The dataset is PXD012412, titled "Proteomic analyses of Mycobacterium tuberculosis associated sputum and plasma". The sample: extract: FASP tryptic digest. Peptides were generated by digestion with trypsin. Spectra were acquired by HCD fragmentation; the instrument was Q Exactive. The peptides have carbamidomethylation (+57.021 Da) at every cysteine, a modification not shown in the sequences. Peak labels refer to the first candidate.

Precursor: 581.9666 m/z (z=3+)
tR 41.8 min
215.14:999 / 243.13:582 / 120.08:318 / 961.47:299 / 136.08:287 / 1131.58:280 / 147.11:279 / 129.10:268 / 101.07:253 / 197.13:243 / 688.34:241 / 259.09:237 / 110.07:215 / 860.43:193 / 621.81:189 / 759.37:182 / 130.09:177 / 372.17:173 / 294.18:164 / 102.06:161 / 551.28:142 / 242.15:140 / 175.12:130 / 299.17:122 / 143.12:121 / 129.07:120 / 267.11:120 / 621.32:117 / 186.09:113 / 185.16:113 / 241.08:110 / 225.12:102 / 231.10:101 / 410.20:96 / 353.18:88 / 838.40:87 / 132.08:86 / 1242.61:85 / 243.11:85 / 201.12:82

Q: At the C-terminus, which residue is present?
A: K = lysine.

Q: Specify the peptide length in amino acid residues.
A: Its length is 15 residues.

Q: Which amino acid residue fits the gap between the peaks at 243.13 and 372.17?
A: The interval measures 129.04 and matches glutamate (E), residue mass 129.04.

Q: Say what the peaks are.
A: 147.11: y1 | 294.18: y2 | 551.28: y4 | 688.34: y5 | 759.37: y6 | 860.43: y7 | 961.47: y8 | 1131.58: y10 | 243.13: b2 | 372.17: b3 | 129.10: y1-H2O | 130.09: y1-NH3 | 1242.61: y11-NH3 | 621.32: y11-H2O^2 | 621.81: y11-NH3^2 | 225.12: b2-H2O | 215.14: a2 | 186.09: internal-QG | 231.10: internal-EE-CO | 241.08: internal-EE-H2O | 242.15: internal-IQ | 259.09: internal-EE | 267.11: internal-HE | 299.17: internal-IQG | 101.07: imm Q | 102.06: imm E | 110.07: imm H | 120.08: imm F

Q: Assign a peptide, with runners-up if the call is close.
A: IEEIQGLTTAHEQFK (99%)

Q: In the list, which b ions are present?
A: b2 and b3.

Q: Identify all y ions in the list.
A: y1, y2, y4, y5, y6, y7, y8 and y10.